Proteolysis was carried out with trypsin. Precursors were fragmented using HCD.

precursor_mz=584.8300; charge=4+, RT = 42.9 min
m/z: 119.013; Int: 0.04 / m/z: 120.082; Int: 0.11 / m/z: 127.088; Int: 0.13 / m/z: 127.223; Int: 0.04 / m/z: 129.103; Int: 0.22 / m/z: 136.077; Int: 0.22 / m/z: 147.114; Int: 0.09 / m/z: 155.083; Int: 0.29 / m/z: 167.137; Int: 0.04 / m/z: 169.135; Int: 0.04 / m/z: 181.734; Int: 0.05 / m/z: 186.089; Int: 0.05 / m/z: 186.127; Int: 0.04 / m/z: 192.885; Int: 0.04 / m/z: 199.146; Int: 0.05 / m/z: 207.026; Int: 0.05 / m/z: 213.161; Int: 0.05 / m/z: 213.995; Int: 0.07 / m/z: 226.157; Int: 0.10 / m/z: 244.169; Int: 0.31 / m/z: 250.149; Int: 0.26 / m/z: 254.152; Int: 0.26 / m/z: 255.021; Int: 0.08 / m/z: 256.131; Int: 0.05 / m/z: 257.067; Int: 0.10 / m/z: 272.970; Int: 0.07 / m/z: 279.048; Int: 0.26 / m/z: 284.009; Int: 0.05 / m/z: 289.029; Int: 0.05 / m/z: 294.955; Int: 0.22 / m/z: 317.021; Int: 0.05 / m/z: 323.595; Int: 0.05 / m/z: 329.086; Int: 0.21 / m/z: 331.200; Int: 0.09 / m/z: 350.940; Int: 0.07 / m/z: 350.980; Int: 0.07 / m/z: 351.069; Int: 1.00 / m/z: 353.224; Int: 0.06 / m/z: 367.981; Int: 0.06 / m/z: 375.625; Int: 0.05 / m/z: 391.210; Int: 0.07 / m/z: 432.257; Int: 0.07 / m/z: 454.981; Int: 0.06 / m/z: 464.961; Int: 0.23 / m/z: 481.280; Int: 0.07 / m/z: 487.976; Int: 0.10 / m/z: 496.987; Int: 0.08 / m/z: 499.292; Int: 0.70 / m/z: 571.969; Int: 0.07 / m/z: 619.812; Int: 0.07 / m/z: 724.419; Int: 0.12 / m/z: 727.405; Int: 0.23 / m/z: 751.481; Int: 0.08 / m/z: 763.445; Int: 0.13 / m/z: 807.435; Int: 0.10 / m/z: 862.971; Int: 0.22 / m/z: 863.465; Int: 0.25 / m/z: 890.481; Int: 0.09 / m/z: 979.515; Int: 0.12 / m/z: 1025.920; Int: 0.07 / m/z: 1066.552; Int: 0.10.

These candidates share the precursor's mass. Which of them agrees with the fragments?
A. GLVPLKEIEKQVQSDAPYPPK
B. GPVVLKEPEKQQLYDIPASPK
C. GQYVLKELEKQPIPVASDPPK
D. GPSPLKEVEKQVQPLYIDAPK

Option B. The b and y ions that match come to 2 for A, 11 for B, 3 for C and 3 for D.

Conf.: 0.99
Fragment ions: a2 at 127.088 | y1-H2O at 129.103 | immonium Y at 136.077 | y1 at 147.114 | b2 at 155.083 | a3 at 226.157 | y2 at 244.169 | y5^2 at 250.149 | b3 at 254.152 | int PAS at 256.131 | y3 at 331.200 | b4 at 353.224 | y5-H2O at 481.280 | y5 at 499.292 | y7 at 727.405 | y14^2 at 807.435 | b15^2 at 862.971 | b15^2 isotope at 863.465